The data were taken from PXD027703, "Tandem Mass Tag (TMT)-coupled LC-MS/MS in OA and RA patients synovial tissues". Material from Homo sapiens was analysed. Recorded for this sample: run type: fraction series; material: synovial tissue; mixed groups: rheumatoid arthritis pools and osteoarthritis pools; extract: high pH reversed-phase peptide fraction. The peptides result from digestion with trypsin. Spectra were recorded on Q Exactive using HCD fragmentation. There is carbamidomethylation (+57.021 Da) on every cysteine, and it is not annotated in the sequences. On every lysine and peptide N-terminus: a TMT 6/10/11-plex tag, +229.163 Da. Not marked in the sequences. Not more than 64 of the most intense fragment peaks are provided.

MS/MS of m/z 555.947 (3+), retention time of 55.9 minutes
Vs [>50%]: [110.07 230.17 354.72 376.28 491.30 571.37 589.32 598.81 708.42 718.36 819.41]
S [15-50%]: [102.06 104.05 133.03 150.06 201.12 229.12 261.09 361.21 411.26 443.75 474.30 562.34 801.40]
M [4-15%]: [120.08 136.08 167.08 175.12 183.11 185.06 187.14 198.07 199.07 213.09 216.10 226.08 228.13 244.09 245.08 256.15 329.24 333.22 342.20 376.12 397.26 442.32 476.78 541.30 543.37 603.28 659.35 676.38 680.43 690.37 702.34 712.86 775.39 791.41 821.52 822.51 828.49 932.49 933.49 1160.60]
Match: MLDQ[Deamidated]TLLDLNEM
How sure: 99%
Modified residues: deamidation on Q4
Formula: C68[13C]4H121N14[15N]O25S2
Calculated mass: 1664.8204 Da
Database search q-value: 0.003
Species: Homo sapiens
Order not fixed by the main ion series: L7-D8, L9-E11
Ion assignments: {"imm E": 102.06, "imm M": 104.05, "y1": 150.06, "tag ion": 230.17, "y2-H2O": 261.09, "a1": 333.22, "int(LLD)": 342.20, "b1": 361.21, "y3-NH3": 376.12, "b2": 474.30, "b3": 589.32, "b4": 718.36, "a5": 791.41, "b5-H2O": 801.40, "b5": 819.41, "b6": 932.49, "b8": 1160.60}